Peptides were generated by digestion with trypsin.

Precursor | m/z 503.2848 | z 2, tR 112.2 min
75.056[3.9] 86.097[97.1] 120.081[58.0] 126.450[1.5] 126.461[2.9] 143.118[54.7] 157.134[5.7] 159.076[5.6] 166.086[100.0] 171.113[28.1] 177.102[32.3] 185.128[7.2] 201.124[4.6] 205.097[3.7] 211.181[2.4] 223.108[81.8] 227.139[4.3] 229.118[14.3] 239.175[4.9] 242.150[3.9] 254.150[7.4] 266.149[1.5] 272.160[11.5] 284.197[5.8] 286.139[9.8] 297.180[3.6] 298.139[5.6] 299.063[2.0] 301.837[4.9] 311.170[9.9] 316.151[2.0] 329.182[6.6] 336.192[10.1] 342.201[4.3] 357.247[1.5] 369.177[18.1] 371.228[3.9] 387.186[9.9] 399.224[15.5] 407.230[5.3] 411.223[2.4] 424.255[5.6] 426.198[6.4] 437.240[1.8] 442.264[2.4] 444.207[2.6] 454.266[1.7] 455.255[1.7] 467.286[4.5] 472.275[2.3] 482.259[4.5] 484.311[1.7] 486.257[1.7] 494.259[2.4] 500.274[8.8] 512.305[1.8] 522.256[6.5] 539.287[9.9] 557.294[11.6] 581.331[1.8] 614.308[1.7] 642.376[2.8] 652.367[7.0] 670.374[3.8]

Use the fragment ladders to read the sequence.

The precursor at m/z 503.2848, charge 2+, has a neutral mass of 1004.555 Da.

y-ion ladder, read starting at the C-terminus, from H2O plus a proton (19.018):
y1 166.086: +147.068 = F
y2 223.108: +57.022 = G
y3 336.192: +113.084 = L/I
y4 407.230: +71.038 = A
y5 494.259: +87.029 = S
MH+ exceeds the last y ion by 511.30, corresponding to an unresolved gap

b ladder, read from the N-terminal end, beginning with a proton (1.007):
b2 171.113: +170.106 = a gap that could be A + V, or G + L/I
b3 284.197: +113.084 = L/I
b4 399.224: +115.027 = D
b5 512.305: +113.081 = L/I
b7 670.374: +158.069 = a gap that could be A + S, or G + T
Taking water and the last b ion from MH+ leaves 317.18 = an unresolved gap

Reading, N- to C-terminus: (170.106 Da)LDLSALGF (unresolved stretches are given as masses). Leu and Ile weigh the same, so both are written L.

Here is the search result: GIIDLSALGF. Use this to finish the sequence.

Gap 170.106 -> GI (170.106)
Total: 1004.554 Da calculated, 1004.555 Da from the precursor.

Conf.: 99%
Labelled peaks: 166.086 (y1) | 223.108 (y2) | 336.192 (y3) | 407.230 (y4) | 494.259 (y5) | 171.113 (b2) | 284.197 (b3) | 399.224 (b4) | 512.305 (b5) | 670.374 (b7) | 205.097 (y2-H2O) | 581.331 (b6-H2O) | 652.367 (b7-H2O) | 143.118 (a2) | 371.228 (a4) | 484.311 (a5) | 157.134 (internal AL-CO) | 159.076 (internal SA) | 185.128 (internal AL) | 201.124 (internal LS) | 229.118 (internal ID) | 242.150 (internal ALG) | 254.150 (internal LSA-H2O) | 272.160 (internal LSA) | 298.139 (internal DLS-H2O) | 316.151 (internal DLS) | 329.182 (internal SALG) | 342.201 (internal IID) | 387.186 (internal DLSA) | 86.097 (immonium L/I) | 120.081 (immonium F)